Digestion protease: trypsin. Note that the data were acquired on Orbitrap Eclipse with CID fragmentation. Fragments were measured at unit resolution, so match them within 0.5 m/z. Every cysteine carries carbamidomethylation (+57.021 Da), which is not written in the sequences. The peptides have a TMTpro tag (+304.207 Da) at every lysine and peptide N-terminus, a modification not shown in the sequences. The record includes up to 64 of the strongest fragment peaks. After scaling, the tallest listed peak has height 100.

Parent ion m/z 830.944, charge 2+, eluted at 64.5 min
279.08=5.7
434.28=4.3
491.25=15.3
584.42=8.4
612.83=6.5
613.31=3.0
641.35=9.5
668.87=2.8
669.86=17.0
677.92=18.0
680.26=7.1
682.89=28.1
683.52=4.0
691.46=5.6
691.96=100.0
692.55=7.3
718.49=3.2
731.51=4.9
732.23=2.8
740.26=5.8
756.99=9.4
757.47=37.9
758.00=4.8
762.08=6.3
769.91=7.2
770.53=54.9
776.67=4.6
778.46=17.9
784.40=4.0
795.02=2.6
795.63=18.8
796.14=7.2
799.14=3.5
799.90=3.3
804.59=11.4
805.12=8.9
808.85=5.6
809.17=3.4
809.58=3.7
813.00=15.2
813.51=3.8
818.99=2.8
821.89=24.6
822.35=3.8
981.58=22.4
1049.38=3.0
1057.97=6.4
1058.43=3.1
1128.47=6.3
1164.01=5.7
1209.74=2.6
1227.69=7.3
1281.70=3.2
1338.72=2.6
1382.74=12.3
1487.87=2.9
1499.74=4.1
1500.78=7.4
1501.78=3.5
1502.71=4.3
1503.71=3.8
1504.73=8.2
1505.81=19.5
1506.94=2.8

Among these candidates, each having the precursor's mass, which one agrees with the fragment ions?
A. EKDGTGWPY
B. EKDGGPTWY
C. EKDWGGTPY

Candidate C: EKDWGGTPY.

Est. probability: 99%
Fragment annotation:
279.08	y2+
434.28	b1+
584.42	b4++
641.35	b6++
680.26	y6+
682.89	b7-H2O++
691.96	b7++
795.63	y7+
821.89	p-H2O++
981.58	b3+
1209.74	y8-H2O+
1227.69	y8+
1281.70	b6+
1382.74	b7+